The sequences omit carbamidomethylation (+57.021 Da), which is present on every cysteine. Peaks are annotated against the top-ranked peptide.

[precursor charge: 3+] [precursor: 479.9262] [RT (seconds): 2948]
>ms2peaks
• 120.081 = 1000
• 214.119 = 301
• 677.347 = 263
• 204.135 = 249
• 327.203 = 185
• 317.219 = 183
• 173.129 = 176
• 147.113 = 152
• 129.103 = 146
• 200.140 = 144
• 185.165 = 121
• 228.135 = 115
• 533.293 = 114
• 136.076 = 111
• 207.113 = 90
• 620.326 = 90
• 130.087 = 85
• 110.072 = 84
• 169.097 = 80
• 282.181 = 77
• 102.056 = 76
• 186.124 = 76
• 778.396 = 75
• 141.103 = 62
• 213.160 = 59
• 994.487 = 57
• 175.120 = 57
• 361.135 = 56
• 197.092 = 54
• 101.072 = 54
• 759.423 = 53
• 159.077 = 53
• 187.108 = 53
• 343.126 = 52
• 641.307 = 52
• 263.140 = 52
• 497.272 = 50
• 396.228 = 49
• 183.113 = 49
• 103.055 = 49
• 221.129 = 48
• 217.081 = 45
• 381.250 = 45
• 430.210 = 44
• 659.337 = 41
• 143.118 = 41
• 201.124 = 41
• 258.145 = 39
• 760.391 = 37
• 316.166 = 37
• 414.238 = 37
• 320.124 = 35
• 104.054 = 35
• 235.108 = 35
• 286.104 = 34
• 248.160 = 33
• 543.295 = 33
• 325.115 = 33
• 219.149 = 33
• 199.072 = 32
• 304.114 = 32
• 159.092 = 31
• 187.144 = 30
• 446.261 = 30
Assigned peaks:
* 102.06 = imm(E)
* 120.08 = imm(F)
* 129.10 = y1-H2O
* 130.09 = y1-NH3
* 147.11 = y1
* 159.08 = TG internal
* 185.17 = LV-CO internal
* 186.12 = a2
* 187.11 = y2-NH3
* 197.09 = b2-NH3
* 199.07 = SE-H2O internal
* 200.14 = NL-CO internal
* 204.14 = y2
* 207.11 = SF-CO internal
* 213.16 = LV internal
* 214.12 = b2
* 217.08 = SE internal
* 228.14 = NL internal
* 235.11 = SF internal
* 258.15 = y5-H2O^2+
* 286.10 = SSE-H2O internal
* 304.11 = SSE internal
* 317.22 = y3
* 327.20 = b3
* 361.14 = GSSE internal
* 414.24 = NLVS internal
* 446.26 = y4
* 533.29 = y5
* 620.33 = y6
* 659.34 = y7-H2O
* 677.35 = y7
* 760.39 = y8-H2O
* 778.40 = y8
* 994.49 = y10-H2O
Peptide call: VNLVSFTGSSEIGK - 99%
Mods: none
Calculated mass: 1436.7511 Da
Precursor mass error: +3.9 ppm
Explained intensity: 72%
Bond coverage: 10 of 13
Observed mass: 1436.757 Da
Order not shown by the fragments: V1-N2, V4-F6

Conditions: The protease here was trypsin. Precursors were fragmented using HCD.